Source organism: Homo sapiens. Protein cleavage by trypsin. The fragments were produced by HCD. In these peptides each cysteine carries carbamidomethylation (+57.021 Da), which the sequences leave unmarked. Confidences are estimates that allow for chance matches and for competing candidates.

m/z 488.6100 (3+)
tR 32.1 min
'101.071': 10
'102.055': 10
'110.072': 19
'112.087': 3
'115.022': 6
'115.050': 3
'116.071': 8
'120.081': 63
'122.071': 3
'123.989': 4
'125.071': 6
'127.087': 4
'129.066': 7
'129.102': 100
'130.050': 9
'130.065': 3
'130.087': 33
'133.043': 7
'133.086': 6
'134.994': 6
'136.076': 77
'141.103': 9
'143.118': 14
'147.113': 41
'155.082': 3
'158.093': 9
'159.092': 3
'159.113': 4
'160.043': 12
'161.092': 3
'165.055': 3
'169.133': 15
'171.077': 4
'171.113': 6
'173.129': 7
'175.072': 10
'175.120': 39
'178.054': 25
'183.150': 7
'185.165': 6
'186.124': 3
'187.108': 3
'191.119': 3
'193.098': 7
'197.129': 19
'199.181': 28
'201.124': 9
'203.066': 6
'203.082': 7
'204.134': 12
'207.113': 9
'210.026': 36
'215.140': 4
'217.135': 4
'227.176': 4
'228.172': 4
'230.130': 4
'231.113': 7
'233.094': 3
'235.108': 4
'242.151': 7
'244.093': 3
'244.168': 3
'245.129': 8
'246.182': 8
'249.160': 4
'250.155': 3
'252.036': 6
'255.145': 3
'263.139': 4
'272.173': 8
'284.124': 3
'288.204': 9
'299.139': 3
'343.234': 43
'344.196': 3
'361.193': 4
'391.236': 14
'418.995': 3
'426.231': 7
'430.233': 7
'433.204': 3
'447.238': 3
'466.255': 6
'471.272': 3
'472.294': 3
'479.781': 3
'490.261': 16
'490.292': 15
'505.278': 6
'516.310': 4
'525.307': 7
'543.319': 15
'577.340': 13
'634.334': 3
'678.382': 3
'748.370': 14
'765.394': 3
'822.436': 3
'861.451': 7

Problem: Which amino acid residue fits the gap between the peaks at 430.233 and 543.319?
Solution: The two peaks differ by 113.086; this matches leucine or isoleucine (L/I), residue mass 113.084.

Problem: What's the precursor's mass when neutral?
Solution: Subtract 1.00728 from the m/z and multiply the result by 3: 1462.808 Da.

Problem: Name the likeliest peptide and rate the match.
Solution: DSVKIVGSTSFPVK
Est. probability: 0.99

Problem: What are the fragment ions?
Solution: 147.11 is y1; 246.18 is y2; 343.23 is y3; 577.34 is y5; 678.38 is y6; 822.44 is y8; 203.07 is b2; 430.23 is b4; 543.32 is b5; 129.10 is y1-H2O; 130.09 is y1-NH3; 228.17 is y2-H2O; 472.29 is y4-H2O; 284.12 is b3-H2O; 525.31 is b5-H2O; 175.07 is a2; 344.20 is int FPV; 120.08 is immonium F

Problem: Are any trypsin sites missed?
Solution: Uncut after K4; total 1.

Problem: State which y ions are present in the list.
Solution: y1, y2, y3, y5, y6 and y8.